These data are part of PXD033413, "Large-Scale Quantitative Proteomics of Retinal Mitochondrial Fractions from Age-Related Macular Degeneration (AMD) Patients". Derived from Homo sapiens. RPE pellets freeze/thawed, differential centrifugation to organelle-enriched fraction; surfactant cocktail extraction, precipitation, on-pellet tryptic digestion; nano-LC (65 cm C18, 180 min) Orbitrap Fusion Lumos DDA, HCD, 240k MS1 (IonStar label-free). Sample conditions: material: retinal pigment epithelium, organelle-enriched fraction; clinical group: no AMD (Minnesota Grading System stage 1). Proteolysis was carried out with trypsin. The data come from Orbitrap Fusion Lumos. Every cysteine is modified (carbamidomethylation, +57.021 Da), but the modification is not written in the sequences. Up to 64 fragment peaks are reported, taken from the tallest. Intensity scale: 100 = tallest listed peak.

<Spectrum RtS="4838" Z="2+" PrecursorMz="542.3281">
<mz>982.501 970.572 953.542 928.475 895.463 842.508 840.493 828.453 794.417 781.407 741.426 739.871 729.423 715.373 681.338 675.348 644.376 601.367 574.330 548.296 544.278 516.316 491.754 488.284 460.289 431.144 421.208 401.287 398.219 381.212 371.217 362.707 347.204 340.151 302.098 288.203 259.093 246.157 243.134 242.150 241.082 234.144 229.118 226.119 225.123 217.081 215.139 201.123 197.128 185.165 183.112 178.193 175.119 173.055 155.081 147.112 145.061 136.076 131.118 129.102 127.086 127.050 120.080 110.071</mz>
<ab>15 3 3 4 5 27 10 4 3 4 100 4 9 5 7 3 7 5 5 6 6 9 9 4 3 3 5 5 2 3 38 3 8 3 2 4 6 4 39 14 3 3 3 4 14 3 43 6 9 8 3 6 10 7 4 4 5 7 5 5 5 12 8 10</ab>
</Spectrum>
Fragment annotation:
* 175.12 = y1
* 246.16 = y2
* 488.28 = y4
* 601.37 = y5
* 729.42 = y6
* 842.51 = y7
* 970.57 = y8
* 242.15 = b2
* 953.54 = y8-NH3
* 225.12 = b2-NH3
Candidate sequences:
1. IQLQILEAR 0.99
Modified residues: none
Formula: C48H86N14O14
Monoisotopic mass: 1082.6448 Da
Matched intensity: 16%
Bonds covered: 7 of 8
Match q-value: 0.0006
Protein match: Tandem C2 domains nuclear protein (TC2N, Q8N9U0)
Protein's organism: Homo sapiens
Stretches of unproven order: L6-E7
Probably co-isolated: ELVPQDLIR, 2+, precursor 541.81. Ions: b2 243.13, y2 288.20, y3 401.29, y4 516.32, y5 644.38, y6 741.43, y7 840.49